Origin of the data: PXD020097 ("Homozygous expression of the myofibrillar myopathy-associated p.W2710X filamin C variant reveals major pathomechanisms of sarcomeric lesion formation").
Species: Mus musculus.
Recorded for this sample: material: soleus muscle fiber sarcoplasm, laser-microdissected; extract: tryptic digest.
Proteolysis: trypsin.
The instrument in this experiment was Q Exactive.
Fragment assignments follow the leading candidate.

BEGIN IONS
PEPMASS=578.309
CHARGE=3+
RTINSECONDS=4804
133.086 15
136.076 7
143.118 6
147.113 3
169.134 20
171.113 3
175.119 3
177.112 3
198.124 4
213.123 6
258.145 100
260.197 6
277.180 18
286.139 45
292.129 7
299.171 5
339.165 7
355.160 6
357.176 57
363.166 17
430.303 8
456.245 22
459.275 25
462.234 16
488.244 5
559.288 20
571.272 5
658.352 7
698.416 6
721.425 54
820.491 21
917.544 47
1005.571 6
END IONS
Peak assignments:
- 147.113: y1
- 260.197: y2
- 430.303: y4
- 721.425: y6
- 820.491: y7
- 917.544: y8
- 459.275: y8++
- 286.139: b2
- 357.176: b3
- 456.245: b4
- 571.272: b5
- 339.165: b3-H2O
- 258.145: a2
- 143.118: int. AV-CO
- 171.113: int. AV
- 292.129: int. YQ
- 299.171: int. QAV
- 363.166: int. YQA
- 462.234: int. VYQA
- 559.288: int. PVYQA
- 658.352: int. PVYQAV
- 136.076: immonium Y
Possible sequences:
* [Carbamidomethyl]-DLAVDSASPVYQAVIK: 70%
Measured neutral mass: 1731.905 Da